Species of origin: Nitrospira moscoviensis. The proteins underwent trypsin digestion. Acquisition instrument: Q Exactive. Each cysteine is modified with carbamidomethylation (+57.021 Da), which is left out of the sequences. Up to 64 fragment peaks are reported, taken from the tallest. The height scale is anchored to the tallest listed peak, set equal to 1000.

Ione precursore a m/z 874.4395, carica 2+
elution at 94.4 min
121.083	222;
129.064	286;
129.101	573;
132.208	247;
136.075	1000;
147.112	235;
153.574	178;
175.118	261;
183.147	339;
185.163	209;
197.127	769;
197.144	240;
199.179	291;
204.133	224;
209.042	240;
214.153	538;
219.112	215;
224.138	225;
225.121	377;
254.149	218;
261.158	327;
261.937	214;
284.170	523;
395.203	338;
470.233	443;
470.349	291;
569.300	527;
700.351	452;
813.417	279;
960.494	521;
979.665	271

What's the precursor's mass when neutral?
It is 1746.864 Da, since (m/z − 1.00728) × 2 gives that value.

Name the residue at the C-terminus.
K (lysine).

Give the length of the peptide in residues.
It contains 15 residues.

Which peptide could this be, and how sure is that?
{"QLDFNGLFLMVGEHK": "99%"}

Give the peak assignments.
ion	m/z
y1-H2O	129.101
y1	147.112
a2	214.153
b2-H2O	224.138
b2-NH3	225.121
internal LF	261.158
y2	284.170
y3-H2O	395.203
y4	470.233
y5	569.300
y7	813.417
y8	960.494

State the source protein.
Metallo-beta-lactamase domain-containing protein (NITMOv2_1319, A0A0K2GAX6), residues 19 to 33.

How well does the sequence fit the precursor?
Error in ppm: -6.8 (calculated m/z 874.4454).

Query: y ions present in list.
y1, y2, y4, y5, y7 and y8.